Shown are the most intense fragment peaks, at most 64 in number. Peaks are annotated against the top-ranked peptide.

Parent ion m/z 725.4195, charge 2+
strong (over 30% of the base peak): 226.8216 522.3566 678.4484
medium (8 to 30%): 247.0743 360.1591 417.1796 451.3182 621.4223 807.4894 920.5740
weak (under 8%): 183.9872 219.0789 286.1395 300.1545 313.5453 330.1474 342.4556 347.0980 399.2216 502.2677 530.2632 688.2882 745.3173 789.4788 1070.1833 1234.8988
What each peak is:
m/z 219.0789: a2
m/z 247.0743: b2
m/z 286.1395: int(EGV)
m/z 300.1545: int(LEG)
m/z 360.1591: b3
m/z 399.2216: int(LEGV)
m/z 417.1796: b4
m/z 451.3182: y1
m/z 502.2677: a5
m/z 522.3566: y2
m/z 530.2632: b5
m/z 621.4223: y3
m/z 678.4484: y4
m/z 789.4788: y5-H2O
m/z 807.4894: y5
m/z 920.5740: y6
Top candidate: DMIGILEGVAK[TMTpro] (0.99)
Modifications: a TMTpro tag on K11
Elemental formula: C58[13C]7H113N13[15N]2O19S
Calculated monoisotopic mass: 1448.8233 Da
Matched intensity: 61%
Bonds covered: 9 of 10
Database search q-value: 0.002
Protein: Chaperonin GroEL (groEL, Q6MRI1)
Location: 231-241
Organism: Bdellovibrio bacteriovorus

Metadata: Proteolysis was carried out with trypsin. Tandem mass spectra were obtained on Orbitrap Fusion Lumos.